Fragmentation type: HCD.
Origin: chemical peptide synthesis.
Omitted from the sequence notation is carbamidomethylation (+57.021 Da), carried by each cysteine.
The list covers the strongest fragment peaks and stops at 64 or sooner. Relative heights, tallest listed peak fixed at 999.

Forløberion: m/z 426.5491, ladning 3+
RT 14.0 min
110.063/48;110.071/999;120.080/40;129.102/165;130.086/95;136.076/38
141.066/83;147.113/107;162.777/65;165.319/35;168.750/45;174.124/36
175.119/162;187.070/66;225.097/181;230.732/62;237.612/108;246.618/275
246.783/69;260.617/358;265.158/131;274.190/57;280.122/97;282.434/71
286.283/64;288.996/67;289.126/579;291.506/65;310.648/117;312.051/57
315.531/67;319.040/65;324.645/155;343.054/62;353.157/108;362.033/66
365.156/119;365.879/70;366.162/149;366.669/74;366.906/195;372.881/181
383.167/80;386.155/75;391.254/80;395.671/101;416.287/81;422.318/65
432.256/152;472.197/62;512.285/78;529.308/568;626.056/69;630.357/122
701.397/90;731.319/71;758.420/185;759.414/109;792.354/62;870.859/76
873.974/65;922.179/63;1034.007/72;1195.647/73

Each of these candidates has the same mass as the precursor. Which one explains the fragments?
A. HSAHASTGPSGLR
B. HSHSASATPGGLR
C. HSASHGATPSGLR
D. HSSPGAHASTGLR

C fits best. Matching b and y ions: 5 for A, 4 for B, 12 for C and 2 for D.

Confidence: 0.99
Fragment annotation:
immonium H 110.07
y(1) 175.12
b(2) 225.10
b(5)++ 260.62
y(5)++ 265.16
b(6)-H2O++ 280.12
b(6)++ 289.13
b(7)++ 324.65
internal ASHG 353.16
b(4)-H2O 365.16
b(8)-H2O++ 366.16
b(4) 383.17
y(4) 432.26
y(5)-NH3 512.29
y(5) 529.31
y(6) 630.36
y(7) 701.40
b(8)-H2O 731.32
y(8) 758.42